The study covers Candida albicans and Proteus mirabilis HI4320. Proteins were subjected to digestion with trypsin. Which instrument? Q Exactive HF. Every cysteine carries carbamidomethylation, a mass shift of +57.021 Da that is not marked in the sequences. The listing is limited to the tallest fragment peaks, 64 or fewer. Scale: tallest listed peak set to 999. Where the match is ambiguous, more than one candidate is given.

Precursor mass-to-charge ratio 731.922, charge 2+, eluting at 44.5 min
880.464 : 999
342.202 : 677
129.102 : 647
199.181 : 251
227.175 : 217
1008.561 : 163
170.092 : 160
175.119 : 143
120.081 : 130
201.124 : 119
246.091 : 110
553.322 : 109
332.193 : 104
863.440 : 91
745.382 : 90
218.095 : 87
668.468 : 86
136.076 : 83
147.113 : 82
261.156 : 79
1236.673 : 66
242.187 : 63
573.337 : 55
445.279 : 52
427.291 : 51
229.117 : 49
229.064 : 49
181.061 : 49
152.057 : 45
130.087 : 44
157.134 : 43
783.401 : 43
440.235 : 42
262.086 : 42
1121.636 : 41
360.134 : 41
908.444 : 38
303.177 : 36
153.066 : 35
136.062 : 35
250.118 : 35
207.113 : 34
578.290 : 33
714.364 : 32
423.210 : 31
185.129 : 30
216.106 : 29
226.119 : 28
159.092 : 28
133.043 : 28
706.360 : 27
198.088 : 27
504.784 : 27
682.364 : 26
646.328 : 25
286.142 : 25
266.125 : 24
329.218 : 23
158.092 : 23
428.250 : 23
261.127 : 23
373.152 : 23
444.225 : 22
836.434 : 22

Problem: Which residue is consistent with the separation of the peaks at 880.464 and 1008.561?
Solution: The match is lysine (K): gap 128.097, residue mass 128.095.

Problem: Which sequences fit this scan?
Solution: ILDIKPTELHQR
Certainty: 0.99

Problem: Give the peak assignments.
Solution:
y1: 175.12
y2: 303.18
y3: 440.24
y4: 553.32
y5: 682.36
y6: 783.40
y7: 880.46
y8: 1008.56
y8++: 504.78
y9: 1121.64
y10: 1236.67
b2: 227.18
b3: 342.20
y1-NH3: 158.09
y3-NH3: 423.21
y7-NH3: 863.44
a2: 199.18
internal LD-CO: 201.12
internal LD: 229.12
internal IK: 242.19
internal HQ: 266.13
internal PTELH: 578.29

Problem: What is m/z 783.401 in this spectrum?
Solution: m/z 783.401 is due to y6, that is, the last 6 residues (TELHQR), charge 1+.